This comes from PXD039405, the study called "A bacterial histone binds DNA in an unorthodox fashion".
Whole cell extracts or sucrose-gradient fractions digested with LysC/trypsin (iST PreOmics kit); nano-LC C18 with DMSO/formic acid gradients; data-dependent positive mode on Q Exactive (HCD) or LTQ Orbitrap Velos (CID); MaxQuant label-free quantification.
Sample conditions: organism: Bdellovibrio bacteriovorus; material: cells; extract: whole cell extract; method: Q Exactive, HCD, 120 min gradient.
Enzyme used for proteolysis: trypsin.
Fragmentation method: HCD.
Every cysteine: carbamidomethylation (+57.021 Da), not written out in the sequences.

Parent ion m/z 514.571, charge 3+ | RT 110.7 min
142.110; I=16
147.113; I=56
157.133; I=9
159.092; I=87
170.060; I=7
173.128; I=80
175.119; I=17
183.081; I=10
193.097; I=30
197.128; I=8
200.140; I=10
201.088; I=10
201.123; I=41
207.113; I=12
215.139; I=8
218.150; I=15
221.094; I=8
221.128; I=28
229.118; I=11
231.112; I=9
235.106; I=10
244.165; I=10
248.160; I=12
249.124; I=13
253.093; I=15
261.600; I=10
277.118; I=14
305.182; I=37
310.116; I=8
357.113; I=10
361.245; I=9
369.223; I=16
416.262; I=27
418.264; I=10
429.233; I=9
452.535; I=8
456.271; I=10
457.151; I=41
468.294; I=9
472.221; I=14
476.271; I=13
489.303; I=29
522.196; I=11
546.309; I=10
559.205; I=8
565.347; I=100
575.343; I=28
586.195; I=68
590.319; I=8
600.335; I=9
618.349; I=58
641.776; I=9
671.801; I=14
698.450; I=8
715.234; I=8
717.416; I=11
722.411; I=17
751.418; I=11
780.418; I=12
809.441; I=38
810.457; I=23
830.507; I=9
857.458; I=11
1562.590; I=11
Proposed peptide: HDGM(ox)EFSFVDLTK - confident
Modifications: oxidation on M4
Formula: C68H100N16O23S
Monoisotopic mass: 1540.6868 Da
Explained intensity: 25%
From protein: Cystathionine gamma-synthase (B9G79_00685, A0A1Z3ND33)
Neutral mass: 1540.691 Da
Ion assignments: 147.11: y1, 248.16: y2, 253.09: b2, 310.12: b3, 361.25: y3, 429.23: internal VDLT, 457.15: b4, 476.27: y4, 522.20: b5-CH4SO, 575.34: y5, 586.20: b5, 722.41: y6, 809.44: y7